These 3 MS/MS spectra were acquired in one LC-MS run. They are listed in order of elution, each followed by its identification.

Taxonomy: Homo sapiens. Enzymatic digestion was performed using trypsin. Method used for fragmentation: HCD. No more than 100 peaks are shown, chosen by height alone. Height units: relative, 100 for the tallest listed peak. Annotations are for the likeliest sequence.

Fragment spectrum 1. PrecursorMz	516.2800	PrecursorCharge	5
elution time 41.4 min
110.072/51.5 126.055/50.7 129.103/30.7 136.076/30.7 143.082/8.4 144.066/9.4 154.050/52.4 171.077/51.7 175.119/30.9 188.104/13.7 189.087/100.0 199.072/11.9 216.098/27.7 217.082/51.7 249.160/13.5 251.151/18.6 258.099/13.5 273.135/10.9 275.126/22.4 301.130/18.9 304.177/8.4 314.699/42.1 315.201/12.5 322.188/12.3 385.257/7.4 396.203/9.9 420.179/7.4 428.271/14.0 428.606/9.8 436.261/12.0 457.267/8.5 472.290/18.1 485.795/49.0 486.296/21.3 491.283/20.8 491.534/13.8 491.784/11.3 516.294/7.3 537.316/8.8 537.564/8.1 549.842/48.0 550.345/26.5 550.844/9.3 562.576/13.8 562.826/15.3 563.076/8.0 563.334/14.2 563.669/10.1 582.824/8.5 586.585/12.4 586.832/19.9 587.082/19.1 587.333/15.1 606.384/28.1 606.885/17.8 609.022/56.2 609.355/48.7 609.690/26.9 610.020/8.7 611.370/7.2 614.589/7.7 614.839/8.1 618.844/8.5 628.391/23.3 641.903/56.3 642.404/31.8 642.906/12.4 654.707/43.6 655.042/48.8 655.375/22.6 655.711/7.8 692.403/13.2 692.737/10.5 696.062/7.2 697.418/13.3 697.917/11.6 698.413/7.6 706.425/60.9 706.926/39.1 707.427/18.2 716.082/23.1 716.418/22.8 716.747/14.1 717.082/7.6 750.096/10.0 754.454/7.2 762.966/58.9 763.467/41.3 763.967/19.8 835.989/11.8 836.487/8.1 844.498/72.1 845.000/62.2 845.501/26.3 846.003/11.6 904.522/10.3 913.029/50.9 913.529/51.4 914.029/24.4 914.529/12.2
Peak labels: 189.087: a_2; 844.498: y_14^2; 845.000: y_14^2 isotope; 706.425: y_12^2; 762.966: y_13^2; 641.903: y_11^2; 609.022: y_15^3; 217.082: b_2; 110.072: immonium H; 913.529: y_15^2 isotope; 913.029: y_15^2; 485.795: y_8^2; 655.042: y_16^3 isotope; 609.355: y_15^3 isotope; 549.842: y_9^2; 654.707: y_16^3; 314.699: y_5^2; 763.467: y_13^2 isotope; 706.926: y_12^2 isotope; 642.404: y_11^2 isotope; 175.119: y_1; 136.076: immonium Y; 606.384: y_10^2; 216.098: internal NT; 609.690: y_15^3 2nd isotope; 550.345: y_9^2 isotope; 845.501: y_14^2 2nd isotope; 914.029: y_15^2 2nd isotope; 628.391: y_5; 716.082: y_18^3; 716.418: y_18^3 isotope; 655.375: y_16^3 2nd isotope; 275.126: internal HH; 486.296: y_8^2 isotope; 763.967: y_13^2 2nd isotope; 301.130: internal HY; 251.151: internal IH; 707.427: y_12^2 2nd isotope; 472.290: y_4; 606.885: y_10^2 isotope; 716.747: y_18^3 2nd isotope; 428.271: y_11^3; 188.104: internal NT-CO; 697.418: y_12-H2O^2; 692.403: y_17^3; 315.201: y_5^2 isotope; 642.906: y_11^2 2nd isotope; 322.188: internal AIH; 914.529: y_15^2 3rd isotope; 436.261: y_7^2; 199.072: b_2-H2O; 835.989: y_14-NH3^2; 846.003: y_14^2 3rd isotope; 697.917: y_12-H2O^2 isotope; 273.135: internal HY-CO; 692.737: y_17^3 isotope; 904.522: y_15-NH3^2; 428.606: y_11^3 isotope; 550.844: y_9^2 2nd isotope; 610.020: y_15^3 3rd isotope; 836.487: y_14-NH3^2 isotope; 655.711: y_16^3 3rd isotope; 717.082: y_18^3 3rd isotope; 698.413: y_12-H2O^2 2nd isotope; 385.257: y_3; 611.370: y_5-NH3; 754.454: y_13-NH3^2
Plausible peptides: {"SENTAIHHYLEALKVKDRSPLR": "90%"}
Protein: Interferon-induced protein with tetratricopeptide repeats 5 (IFIT5, Q13325) | Protein positions: 392-413

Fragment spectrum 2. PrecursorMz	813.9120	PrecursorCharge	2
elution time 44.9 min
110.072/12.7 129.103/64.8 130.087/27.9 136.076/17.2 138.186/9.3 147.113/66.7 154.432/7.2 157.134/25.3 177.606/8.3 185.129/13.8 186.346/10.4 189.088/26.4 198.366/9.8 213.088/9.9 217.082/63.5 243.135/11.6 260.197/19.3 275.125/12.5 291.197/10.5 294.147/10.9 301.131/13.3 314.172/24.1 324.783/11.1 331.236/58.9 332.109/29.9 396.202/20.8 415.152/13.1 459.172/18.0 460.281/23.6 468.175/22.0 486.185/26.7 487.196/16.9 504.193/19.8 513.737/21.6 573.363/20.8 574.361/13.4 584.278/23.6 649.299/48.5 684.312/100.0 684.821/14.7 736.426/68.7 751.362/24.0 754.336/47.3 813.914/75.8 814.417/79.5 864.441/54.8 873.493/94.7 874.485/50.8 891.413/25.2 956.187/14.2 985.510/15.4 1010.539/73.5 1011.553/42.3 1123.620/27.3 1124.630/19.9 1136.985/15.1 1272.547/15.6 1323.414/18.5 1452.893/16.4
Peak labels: 684.312: b_12^2; 873.493: y_7; 814.417: parent^2 isotope; 813.914: parent^2; 1010.539: y_8; 736.426: y_6; 147.113: y_1; 129.103: y_1-H2O; 217.082: b_2; 331.236: y_3; 754.336: b_7; 332.109: b_3; 130.087: y_1-NH3; 1123.620: y_9; 486.185: b_5-H2O; 189.088: a_2; 157.134: internal AI-CO; 891.413: b_8; 314.172: internal LEA; 460.281: y_4; 584.278: b_10^2; 573.363: y_5; 1124.630: y_9 isotope; 504.193: b_5; 260.197: y_2; 136.076: immonium Y; 185.129: internal AI; 301.131: internal HY; 415.152: b_4-H2O; 110.072: immonium H; 275.125: internal HH; 243.135: internal LE
Plausible peptides: {"SEN(+0.98)TAIHHYLEALK": "99%"}
Protein: Interferon-induced protein with tetratricopeptide repeats 5 (IFIT5, Q13325) | Protein positions: 392-405

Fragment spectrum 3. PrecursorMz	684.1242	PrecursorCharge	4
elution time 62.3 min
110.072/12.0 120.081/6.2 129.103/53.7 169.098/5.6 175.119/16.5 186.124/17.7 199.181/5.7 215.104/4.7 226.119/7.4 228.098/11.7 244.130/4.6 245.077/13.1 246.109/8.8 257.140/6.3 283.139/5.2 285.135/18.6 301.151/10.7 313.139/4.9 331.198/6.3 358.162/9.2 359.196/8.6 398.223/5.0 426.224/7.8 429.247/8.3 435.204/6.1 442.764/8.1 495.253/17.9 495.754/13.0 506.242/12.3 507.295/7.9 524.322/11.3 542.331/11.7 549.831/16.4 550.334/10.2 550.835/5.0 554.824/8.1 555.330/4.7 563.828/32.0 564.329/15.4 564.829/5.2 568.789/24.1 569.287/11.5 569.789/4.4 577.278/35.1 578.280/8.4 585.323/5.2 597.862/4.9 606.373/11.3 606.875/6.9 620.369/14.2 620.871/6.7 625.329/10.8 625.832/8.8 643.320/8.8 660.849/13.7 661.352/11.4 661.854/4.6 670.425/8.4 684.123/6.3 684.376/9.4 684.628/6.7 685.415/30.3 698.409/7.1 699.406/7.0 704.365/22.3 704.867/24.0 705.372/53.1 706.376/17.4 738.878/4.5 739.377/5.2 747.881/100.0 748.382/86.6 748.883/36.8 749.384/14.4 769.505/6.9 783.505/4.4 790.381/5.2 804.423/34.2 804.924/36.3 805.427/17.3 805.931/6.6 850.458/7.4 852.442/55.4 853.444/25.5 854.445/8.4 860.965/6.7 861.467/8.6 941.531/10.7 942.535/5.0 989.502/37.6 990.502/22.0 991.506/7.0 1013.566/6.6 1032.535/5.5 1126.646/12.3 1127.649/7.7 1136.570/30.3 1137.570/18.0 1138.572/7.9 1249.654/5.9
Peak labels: 747.881: y_13^2; 748.382: y_13^2 isotope; 852.442: y_7; 705.372: y_6; 989.502: y_8; 748.883: y_13^2 2nd isotope; 804.924: y_14^2 isotope; 577.278: y_5; 804.423: y_14^2; 563.828: b_10^2; 1136.570: y_9; 853.444: y_7 isotope; 568.789: y_9^2; 704.867: y_12^2 isotope; 704.365: y_12^2; 990.502: y_8 isotope; 285.135: internal FH; 1137.570: y_9 isotope; 495.253: y_8^2; 186.124: b_2; 706.376: y_6 isotope; 805.427: y_14^2 2nd isotope; 175.119: y_1; 564.329: b_10^2 isotope; 749.384: y_13^2 3rd isotope; 620.369: b_11^2; 660.849: y_11^2; 245.077: internal DE; 495.754: y_8^2 isotope; 506.242: y_4; 1126.646: b_10; 110.072: immonium H; 228.098: internal SSA-H2O; 542.331: b_5; 569.287: y_9^2 isotope; 661.352: y_11^2 isotope; 524.322: b_5-H2O; 625.329: y_10^2; 301.151: b_3; 941.531: b_17^2; 684.376: parent^4 isotope; 358.162: internal DEL; 625.832: y_10^2 isotope; 246.109: internal SSA; 861.467: y_15^2 isotope; 359.196: internal ISSA; 578.280: y_5 isotope; 854.445: y_7 2nd isotope; 670.425: b_6; 429.247: b_4; 554.824: b_10-H2O^2; 442.764: b_8^2; 1138.572: y_9 2nd isotope; 1127.649: b_10 isotope; 991.506: y_8 2nd isotope; 684.628: parent^4 2nd isotope; 860.965: y_15^2; 620.871: b_11^2 isotope; 1013.566: b_9; 805.931: y_14^2 3rd isotope; 257.140: internal FH-CO; 684.123: parent^4; 120.081: immonium F; 435.204: y_3; 1249.654: y_10; 169.098: b_2-NH3; 1032.535: y_18^2; 564.829: b_10^2 2nd isotope; 739.377: y_13-H2O^2 isotope; 283.139: b_3-H2O; 398.223: internal IFH; 555.330: b_10-H2O^2 isotope; 215.104: internal VD; 244.130: internal KD; 661.854: y_11^2 2nd isotope; 738.878: y_13-H2O^2; 569.789: y_9^2 2nd isotope
Plausible peptides: {"GKDKLKVDELISSAIFHFKAAMER": "99%"}
Protein: Interferon-induced protein with tetratricopeptide repeats 5 (IFIT5, Q13325) | Protein positions: 310-333